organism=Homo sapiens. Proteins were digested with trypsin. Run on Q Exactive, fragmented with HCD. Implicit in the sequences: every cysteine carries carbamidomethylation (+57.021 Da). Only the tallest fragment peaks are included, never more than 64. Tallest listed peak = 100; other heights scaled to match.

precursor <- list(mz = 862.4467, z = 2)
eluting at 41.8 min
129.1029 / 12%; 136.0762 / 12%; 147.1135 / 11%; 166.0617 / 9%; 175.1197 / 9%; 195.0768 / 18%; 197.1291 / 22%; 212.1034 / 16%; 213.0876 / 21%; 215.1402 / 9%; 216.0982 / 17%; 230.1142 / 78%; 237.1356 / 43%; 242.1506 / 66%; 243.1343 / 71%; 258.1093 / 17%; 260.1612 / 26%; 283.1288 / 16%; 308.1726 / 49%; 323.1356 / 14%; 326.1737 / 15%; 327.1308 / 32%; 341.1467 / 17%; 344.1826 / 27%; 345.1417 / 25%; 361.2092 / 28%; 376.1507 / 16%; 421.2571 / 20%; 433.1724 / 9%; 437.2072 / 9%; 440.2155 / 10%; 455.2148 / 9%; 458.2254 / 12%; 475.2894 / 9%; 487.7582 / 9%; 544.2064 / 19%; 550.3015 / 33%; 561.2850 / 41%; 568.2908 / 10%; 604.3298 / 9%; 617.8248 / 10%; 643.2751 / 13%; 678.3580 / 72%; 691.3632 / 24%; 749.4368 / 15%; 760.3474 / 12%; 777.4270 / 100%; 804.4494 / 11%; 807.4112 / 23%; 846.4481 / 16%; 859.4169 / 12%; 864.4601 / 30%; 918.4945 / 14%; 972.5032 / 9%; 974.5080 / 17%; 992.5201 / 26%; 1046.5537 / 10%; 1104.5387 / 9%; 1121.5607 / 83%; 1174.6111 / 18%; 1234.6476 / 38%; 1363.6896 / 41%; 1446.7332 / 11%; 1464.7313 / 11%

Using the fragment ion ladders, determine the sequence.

A precursor at m/z 862.4467 with charge 2+ means a neutral mass of 1722.879 Da.

b-ion ladder, read starting at the N-terminus, from a single proton (1.007):
b2 237.1356: +236.1283 = possibly H + V
b3 308.1726: +71.0370 = A
b4 421.2571: +113.0845 = L/I
b5 550.3015: +129.0444 = E
b6 678.3580: +128.0565 = Q
b7 777.4270: +99.0690 = V
b8 864.4601: +87.0331 = S
b9 992.5201: +128.0600 = Q
b10 1121.5607: +129.0406 = E
b11 1234.6476: +113.0869 = L/I
b12 1363.6896: +129.0420 = E
b13 1464.7313: +101.0417 = T
(MH+ - H2O) less the final b ion: 241.14 = possibly L/I + Q

Combined: {236.1283}ALEQVSQELET{241.14}. These steps give only the mass of each gap. Each L may be isoleucine.

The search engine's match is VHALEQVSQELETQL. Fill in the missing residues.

- VH: calculated 236.127, observed 236.1283
- QL: calculated 241.143, observed 241.14
Calculated mass 1722.879 Da; observed 1722.879 Da.

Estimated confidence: 99%
Labelled peaks:
260.1612 → y2
361.2092 → y3
237.1356 → b2
308.1726 → b3
421.2571 → b4
550.3015 → b5
678.3580 → b6
777.4270 → b7
864.4601 → b8
992.5201 → b9
1121.5607 → b10
561.2850 → b10^2+
1234.6476 → b11
617.8248 → b11^2+
1363.6896 → b12
1464.7313 → b13
242.1506 → y2-H2O
243.1343 → y2-NH3
344.1826 → y3-NH3
846.4481 → b8-H2O
974.5080 → b9-H2O
487.7582 → b9-H2O^2+
1104.5387 → b10-NH3
1446.7332 → b13-H2O
749.4368 → a7
212.1034 → int TQ-H2O
216.0982 → int SQ
230.1142 → int TQ
258.1093 → int EQ
327.1308 → int SQE-H2O
345.1417 → int SQE
458.2254 → int SQEL